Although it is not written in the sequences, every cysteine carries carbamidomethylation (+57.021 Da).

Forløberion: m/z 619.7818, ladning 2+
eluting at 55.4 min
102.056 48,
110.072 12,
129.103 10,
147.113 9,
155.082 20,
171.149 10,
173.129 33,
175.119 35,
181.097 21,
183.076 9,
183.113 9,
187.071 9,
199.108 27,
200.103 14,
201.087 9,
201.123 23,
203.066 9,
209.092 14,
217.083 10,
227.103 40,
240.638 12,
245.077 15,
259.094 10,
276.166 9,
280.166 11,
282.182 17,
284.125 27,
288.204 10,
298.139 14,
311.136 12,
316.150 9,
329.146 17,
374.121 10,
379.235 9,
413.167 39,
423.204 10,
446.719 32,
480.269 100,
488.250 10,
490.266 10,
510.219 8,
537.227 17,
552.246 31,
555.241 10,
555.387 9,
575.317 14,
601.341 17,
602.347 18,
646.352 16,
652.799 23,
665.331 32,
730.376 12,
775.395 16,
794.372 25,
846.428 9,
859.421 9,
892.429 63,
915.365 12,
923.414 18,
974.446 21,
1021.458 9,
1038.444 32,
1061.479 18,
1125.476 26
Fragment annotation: y1 at 175.12; y2 at 276.17; y3 at 423.20; y4 at 552.25; y5 at 665.33; y6 at 794.37; y7 at 923.41; y8 at 1038.44; y9 at 1125.48; b2 at 201.12; b3 at 316.15; y4-CH4SO at 488.25; y6-CH4SO at 730.38; y7-CH4SO at 859.42; y8-CH4SO at 974.45; y9-CH4SO at 1061.48; b2-H2O at 183.11; b3-H2O at 298.14; a2 at 173.13; int(DEE) at 374.12; imm E at 102.06
Possible sequences:
- LSDEEIEM(ox)TR | very high
Precursor mass error: -0.5 ppm; Cleavages seen: 9 of 9; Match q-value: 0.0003; Order taken from the database: none

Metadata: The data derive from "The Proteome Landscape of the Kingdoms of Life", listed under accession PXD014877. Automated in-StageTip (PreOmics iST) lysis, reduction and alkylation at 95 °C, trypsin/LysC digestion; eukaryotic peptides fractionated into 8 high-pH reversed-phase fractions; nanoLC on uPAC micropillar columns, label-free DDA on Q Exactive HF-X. Sample details: organism: Gallus gallus; fraction: high-pH fraction 7. The digesting enzyme was trypsin. These are HCD spectra.